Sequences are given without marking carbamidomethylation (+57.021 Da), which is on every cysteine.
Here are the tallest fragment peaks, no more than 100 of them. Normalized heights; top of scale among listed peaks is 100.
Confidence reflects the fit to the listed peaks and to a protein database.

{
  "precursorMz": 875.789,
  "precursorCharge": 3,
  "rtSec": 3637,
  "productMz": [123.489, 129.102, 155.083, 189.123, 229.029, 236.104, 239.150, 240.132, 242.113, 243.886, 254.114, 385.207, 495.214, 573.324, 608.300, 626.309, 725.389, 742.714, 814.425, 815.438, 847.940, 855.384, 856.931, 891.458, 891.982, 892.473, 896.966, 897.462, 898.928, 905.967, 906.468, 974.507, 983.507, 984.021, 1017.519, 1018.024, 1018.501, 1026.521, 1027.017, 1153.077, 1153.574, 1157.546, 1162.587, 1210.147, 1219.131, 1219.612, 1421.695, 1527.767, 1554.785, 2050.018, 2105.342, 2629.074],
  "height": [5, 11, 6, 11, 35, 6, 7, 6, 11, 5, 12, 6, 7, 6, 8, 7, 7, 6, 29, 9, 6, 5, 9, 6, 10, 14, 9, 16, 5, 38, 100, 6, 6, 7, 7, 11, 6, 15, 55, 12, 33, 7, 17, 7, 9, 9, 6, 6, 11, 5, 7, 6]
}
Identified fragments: 189.123 -> y2 +VA; 573.324 -> y6; 814.425 -> y9 +PGS; 897.462 -> b9; 856.931 -> b17 2+; 906.468 -> b18 2+ +V; 983.507 -> b20 2+ +PG; 1027.017 -> b21 2+ +S; 1162.587 -> b24 2+ +PSS; 1219.131 -> b25 2+ +I; 240.132 -> b2-H2O; 974.507 -> b20-H2O 2+; 1018.024 -> b21-H2O 2+; 1018.501 -> b21-NH3 2+; 1153.574 -> b24-H2O 2+; 155.083 -> int. PG; 242.113 -> int. SPG
Best candidate: KQ(deam)PLTSPGSVSPSRDSSVPGSPSSIVA
Probability: 55%

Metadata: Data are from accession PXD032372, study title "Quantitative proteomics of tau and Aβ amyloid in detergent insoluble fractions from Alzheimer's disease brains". The sample comes from Homo sapiens. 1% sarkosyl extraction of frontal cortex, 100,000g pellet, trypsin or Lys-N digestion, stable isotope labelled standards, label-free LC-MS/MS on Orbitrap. Experimental condition: material: frontal cortex; clinical group: Alzheimer's disease. Proteolysis: Lys-N. Tandem mass spectra were obtained on Orbitrap Eclipse by means of HCD fragmentation.